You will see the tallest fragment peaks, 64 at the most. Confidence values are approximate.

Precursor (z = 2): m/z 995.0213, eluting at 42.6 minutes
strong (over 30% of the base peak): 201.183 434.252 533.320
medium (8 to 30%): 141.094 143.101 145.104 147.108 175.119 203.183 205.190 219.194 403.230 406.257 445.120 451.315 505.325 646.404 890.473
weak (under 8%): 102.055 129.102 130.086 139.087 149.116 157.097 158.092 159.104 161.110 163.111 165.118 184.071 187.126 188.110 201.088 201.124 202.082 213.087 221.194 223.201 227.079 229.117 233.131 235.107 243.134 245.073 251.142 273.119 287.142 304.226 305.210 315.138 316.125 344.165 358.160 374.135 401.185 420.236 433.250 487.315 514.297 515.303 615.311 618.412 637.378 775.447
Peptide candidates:
1. [iTRAQ8plex]-EVLEDFAEDGEK[iTRAQ8plex]	0.99
Modified residues: an iTRAQ 8-plex tag on the N-terminus and an iTRAQ 8-plex tag on K12
Monoisotopic mass: 1988.0200 Da
Share of listed intensity explained: 41%
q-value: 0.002
Source protein: Dynamin-like GTPase OPA1, mitochondrial (Opa1, Q2TA68)
Order taken from the database: F6-D9, G10-E11
Peaks accounted for: {"imm E": 102.055, "tag ion": 305.210, "internal LED": 358.160, "a1": 406.257, "b1": 434.252, "y1": 451.315, "a2": 505.325, "b2": 533.320, "a3": 618.412, "y3": 637.378, "b3": 646.404, "b4": 775.447, "b5": 890.473}

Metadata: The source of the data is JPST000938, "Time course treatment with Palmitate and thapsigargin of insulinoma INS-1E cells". Species of origin: Rattus rattus. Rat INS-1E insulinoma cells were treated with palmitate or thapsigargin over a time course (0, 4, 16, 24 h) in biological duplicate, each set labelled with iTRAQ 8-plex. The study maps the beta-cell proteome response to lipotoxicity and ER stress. enzyme=trypsin. The mass spectrometer used was LTQ Orbitrap Velos, with HCD as the fragmentation method.